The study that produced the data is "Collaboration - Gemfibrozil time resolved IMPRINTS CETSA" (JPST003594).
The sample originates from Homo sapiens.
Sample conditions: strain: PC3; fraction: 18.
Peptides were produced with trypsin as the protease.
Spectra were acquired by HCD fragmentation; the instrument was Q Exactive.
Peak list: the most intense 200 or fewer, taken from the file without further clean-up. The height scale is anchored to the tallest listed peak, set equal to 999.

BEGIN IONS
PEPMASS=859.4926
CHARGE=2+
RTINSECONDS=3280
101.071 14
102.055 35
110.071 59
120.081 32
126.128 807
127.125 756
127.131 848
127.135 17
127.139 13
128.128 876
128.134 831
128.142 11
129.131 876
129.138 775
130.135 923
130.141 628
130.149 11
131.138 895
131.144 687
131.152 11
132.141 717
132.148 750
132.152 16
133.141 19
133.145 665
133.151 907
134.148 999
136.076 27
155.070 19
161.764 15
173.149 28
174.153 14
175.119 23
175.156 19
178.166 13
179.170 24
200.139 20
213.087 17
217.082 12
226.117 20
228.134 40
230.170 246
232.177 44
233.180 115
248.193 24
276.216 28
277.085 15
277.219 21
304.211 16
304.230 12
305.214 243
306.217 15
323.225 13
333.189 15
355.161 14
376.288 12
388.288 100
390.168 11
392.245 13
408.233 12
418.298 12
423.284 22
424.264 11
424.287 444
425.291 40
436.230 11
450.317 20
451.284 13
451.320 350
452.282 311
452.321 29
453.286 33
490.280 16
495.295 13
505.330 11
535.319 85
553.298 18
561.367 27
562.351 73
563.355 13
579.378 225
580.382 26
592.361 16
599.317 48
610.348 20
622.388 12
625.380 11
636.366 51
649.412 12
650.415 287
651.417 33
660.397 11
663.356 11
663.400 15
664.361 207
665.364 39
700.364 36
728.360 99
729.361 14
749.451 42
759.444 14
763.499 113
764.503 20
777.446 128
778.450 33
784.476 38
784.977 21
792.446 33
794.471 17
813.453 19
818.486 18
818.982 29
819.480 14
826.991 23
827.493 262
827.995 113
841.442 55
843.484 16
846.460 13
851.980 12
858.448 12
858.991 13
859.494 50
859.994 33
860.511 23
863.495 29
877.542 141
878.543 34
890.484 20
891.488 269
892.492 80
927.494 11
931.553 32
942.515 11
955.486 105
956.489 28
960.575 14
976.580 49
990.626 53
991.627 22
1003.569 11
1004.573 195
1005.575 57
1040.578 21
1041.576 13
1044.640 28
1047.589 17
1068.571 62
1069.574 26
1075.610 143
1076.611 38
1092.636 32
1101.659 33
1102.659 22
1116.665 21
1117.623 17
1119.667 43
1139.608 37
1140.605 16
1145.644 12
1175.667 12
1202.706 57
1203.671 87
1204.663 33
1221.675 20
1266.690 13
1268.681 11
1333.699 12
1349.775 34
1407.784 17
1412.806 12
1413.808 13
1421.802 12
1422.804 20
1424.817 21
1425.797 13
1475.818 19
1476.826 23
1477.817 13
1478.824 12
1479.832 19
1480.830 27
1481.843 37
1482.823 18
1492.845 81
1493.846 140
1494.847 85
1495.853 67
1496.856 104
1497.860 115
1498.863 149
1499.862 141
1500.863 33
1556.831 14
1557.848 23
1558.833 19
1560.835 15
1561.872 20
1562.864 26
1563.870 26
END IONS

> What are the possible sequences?
(tmtpro)-FM(ox)ELNLAQK(tmtpro)
Match confidence: confident

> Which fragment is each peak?
- reporter ion, 134.148
- reporter ion, 130.135
- reporter ion, 133.151
- reporter ion, 131.138
- reporter ion, 129.131
- reporter ion, 128.128
- reporter ion, 127.131
- reporter ion, 128.134
- reporter ion, 126.128
- reporter ion, 129.138
- reporter ion, 127.125
- reporter ion, 132.148
- reporter ion, 132.141
- reporter ion, 131.144
- reporter ion, 133.145
- reporter ion, 130.141
- a1, 424.287
- y1, 451.320
- b1, 452.282
- y3, 650.415
- b5-CH4SO, 891.488
- prec-CH4SO(2+), 827.493
- intact tag, 305.214
- y2, 579.378
- b3-CH4SO, 664.361
- b6-CH4SO, 1004.573
- b7-CH4SO, 1075.610
- y5, 877.542
- b4-CH4SO, 777.446
- y4, 763.499
- prec-CH4SO(2+)+i, 827.995
- b5, 955.486
- b3, 728.360
- b8-CH4SO, 1203.671
- b2-CH4SO, 535.319
- b5-CH4SO+i, 892.492
- y2-NH3, 562.351
- b6, 1068.571
- b6-CH4SO+i, 1005.575
- y8-CH4SO, 1202.706
- b4, 841.442
- y6, 990.626
- prec(2+), 859.494
- b2, 599.317
- y7, 1119.667
- a1+i, 425.291
- b3-CH4SO+i, 665.364
- b7-CH4SO+i, 1076.611
- b7, 1139.608
- a3, 700.364
- imm E, 102.055
- y5+i, 878.543
- prec(2+)+i, 859.994
- b4-CH4SO+i, 778.450
- y7-H2O, 1101.659
- y3+i, 651.417
- b1+i, 453.286
- imm F, 120.081
- y1+i, 452.321
- b5+i, 956.489
- y2-H2O, 561.367
- b6+i, 1069.574
- y2+i, 580.382
- y7-H2O+i, 1102.659
- y6+i, 991.627
- a6, 1040.578
- y4+i, 764.503
- a4, 813.453
- reporter ion, 133.141
- reporter ion, 127.135
- b7+i, 1140.605
- reporter ion, 132.152
- intact tag+i, 306.217
- imm Q, 101.071
- b3+i, 729.361
- y2-NH3+i, 563.355
- reporter ion, 127.139
- a6+i, 1041.576
- reporter ion, 128.142
- a5, 927.494
- int M(ox)EL, 390.168